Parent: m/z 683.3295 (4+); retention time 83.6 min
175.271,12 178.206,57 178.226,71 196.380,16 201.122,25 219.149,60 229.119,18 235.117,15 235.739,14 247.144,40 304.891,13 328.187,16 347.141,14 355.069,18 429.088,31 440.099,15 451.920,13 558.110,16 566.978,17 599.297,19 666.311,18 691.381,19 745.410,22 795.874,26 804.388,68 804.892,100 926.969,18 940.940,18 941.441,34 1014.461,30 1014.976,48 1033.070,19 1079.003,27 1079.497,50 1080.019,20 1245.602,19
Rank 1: VFVDIEFTGDPHQFEQK(gg)FNYR (prob. 90%)
Elemental formula: C126H176N32O37 | Precursor error: +0.5 ppm | Explained intensity: 49% | Bond coverage: 7 of 20 | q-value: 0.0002 | Source protein: Ubiquitin conjugation factor E4 A (UBE4A, Q14139) | Taxon: Homo sapiens | Residues whose order the peaks leave open: V1-F2, V3-I5, T8-D10, P11-Q13, F14-K17, F18-R21
Fragment matches: a2 (219.15) | b2 (247.14) | internal-VDI (328.19) | y4 (599.30) | y11-17^2+ (795.87) | y11^2+ (804.39) | y11^2+ isotope (804.89) | y14^2+ (940.94) | y14^2+ isotope (941.44) | y15^2+ (1014.46) | y16^2+ (1079.00) | y16^2+ isotope (1079.50) | y8 (1245.60)

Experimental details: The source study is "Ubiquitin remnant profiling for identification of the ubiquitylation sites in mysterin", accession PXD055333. Sample: Homo sapiens. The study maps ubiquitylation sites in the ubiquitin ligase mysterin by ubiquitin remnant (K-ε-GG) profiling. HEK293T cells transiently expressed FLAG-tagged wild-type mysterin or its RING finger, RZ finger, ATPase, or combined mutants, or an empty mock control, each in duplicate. The sample: strain: HEK293T; material: cells; genotype: mysterin ATPase mutant (K2426A/K2775A) overexpression; extract: K-ε-GG ubiquitin remnant peptide enrichment. Digested with trypsin. Fragment spectra were generated by HCD and measured on Orbitrap Fusion Lumos.